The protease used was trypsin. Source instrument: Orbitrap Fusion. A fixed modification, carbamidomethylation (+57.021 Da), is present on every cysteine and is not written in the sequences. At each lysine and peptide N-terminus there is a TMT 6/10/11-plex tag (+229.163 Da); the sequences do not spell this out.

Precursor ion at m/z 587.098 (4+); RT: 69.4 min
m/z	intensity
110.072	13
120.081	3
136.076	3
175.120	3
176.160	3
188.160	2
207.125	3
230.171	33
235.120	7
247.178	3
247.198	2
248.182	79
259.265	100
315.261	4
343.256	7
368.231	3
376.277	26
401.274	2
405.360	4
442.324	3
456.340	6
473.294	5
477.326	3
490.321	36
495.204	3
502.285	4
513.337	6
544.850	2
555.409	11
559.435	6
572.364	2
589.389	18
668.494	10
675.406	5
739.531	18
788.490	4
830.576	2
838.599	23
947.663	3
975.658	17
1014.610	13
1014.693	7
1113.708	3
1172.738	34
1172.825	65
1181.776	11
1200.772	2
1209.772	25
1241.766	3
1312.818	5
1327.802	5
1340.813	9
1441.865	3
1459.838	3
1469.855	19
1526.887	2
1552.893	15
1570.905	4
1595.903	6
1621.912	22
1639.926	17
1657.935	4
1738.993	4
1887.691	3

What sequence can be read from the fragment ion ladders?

A neutral mass of 2344.363 Da follows from the precursor at m/z 587.098 with charge 4+.

We read the y series from the C-terminus, starting from water plus a proton (19.018):
y1 376.277: +357.259 = K(+229.16)
y2 490.321: +114.044 = N
y3 589.389: +99.068 = V
Intact peptide (MH+) less the final y ion: 1755.98 = an unassigned stretch

Stepping through the b ions from the N-terminus, beginning from a proton (1.007):
b1 343.256: +342.249 = L/I with the terminal +229.16
b2 456.340: +113.084 = L/I
b3 555.409: +99.069 = V
b4 668.494: +113.085 = L/I
b5 739.531: +71.037 = A
b6 838.599: +99.068 = V
b7 975.658: +137.059 = H
b9 1209.772: +234.114 = a gap that could be A + Y, or F + S, or H + P
b10 1340.813: +131.041 = M
b11 1469.855: +129.042 = E
b12 1570.905: +101.050 = T
b13 1657.935: +87.030 = S

Across the two ladders, b 1657.935 to the complement of y 589.389: 99.05 = V

Reading, N- to C-terminus: LLVLAVH[234.114]METSVVNK (unresolved stretches are given as masses). Each L may be isoleucine.

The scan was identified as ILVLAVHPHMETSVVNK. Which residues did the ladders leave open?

Gap 234.114 -> PH (234.112)
The whole peptide comes to 2344.371 Da, against 2344.363 measured.

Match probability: 99%
Annotated peaks:
imm H 110.07
intact tag 230.17
a_1 315.26
b_1 343.26
y_1 376.28
b_2 456.34
y_2-17 473.29
y_2 490.32
internal PHME 495.20
b_3 555.41
y_3-17 572.36
y_3 589.39
b_4 668.49
b_5 739.53
b_6 838.60
a_7 947.66
b_7 975.66
a_9 1181.78
b_9 1209.77
a_10 1312.82
b_10 1340.81
a_11 1441.87
b_11 1469.86
b_12-18 1552.89
b_12 1570.91
b_13-18 1639.93
b_13 1657.94
b_14-18 1738.99